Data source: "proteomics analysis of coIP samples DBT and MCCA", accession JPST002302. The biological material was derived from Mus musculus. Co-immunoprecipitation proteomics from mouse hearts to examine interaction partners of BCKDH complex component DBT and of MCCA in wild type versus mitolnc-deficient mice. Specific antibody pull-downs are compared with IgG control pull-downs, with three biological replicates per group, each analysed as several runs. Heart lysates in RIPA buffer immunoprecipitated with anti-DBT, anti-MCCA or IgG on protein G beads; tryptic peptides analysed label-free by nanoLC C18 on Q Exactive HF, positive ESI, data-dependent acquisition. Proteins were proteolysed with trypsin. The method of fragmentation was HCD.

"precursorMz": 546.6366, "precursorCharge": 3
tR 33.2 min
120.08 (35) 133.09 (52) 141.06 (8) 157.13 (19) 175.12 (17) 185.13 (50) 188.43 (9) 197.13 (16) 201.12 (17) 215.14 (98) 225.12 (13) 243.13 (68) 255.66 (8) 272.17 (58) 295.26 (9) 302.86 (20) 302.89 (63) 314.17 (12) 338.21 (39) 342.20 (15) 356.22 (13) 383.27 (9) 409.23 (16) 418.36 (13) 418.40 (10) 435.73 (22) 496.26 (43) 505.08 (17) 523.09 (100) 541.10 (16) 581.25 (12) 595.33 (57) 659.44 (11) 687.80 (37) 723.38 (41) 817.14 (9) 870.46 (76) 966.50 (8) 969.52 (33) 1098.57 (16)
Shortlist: {"ELLALEVFQVSHPR": 0.99}
Mods: none | Formula: C75H120N20O21 | Mass error: -3.5 ppm | Cleavages seen: 11 of 13 | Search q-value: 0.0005 | Observed mass: 1636.888 Da | Residues the ladder does not order: E1-L2, A4-L5
Assignments: 215.14 [a2]; 870.46 [y7]; 243.13 [b2]; 272.17 [y2]; 595.33 [y5]; 185.13 [internal-LA]; 496.26 [y4]; 723.38 [y6]; 338.21 [b3-H2O]; 120.08 [imm. F]; 969.52 [y8]; 435.73 [y7++]; 157.13 [internal-LA-CO]; 175.12 [y1]; 409.23 [y3]; 1098.57 [y9]; 342.20 [internal-LEV]; 225.12 [b2-H2O]; 356.22 [b3]; 314.17 [internal-ALE]